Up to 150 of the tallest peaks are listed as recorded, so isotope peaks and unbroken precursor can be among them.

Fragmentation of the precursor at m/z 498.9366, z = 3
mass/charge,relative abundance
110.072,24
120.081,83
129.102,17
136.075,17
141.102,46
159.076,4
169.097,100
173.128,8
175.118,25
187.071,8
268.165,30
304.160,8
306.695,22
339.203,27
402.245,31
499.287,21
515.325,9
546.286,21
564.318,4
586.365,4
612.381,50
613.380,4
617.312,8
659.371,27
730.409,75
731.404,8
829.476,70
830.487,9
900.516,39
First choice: GESVVYTFPLGIGR
Confidence: high
Other possibilities: -
Molecular formula: C69H107N17O20
Theoretical neutral mass: 1493.7878 Da
Precursor error: +0.1 ppm
Cleavages seen: 5 of 13
Neutral mass: 1493.788 Da
Order not shown by the fragments: G1-E2, S3-F8, G11-G13
Fragment assignments: 120.081: imm. F; 136.075: imm. Y; 159.076: a2; 175.118: y1; 187.071: b2; 268.165: internal PLG; 306.695: y6^2; 402.245: y4; 515.325: y5; 612.381: y6; 613.380: y6+i

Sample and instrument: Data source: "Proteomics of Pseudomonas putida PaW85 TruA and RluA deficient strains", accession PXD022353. The sample material stems from Pseudomonas putida KT2440. Recorded for this sample: strain: PaW85 (KT2440 isogenic); material: whole cells; genotype: truA deletion; medium: M9 glucose + casamino acids; time: mid-log phase. Proteolysis was carried out with trypsin. Spectra from LTQ Orbitrap XL.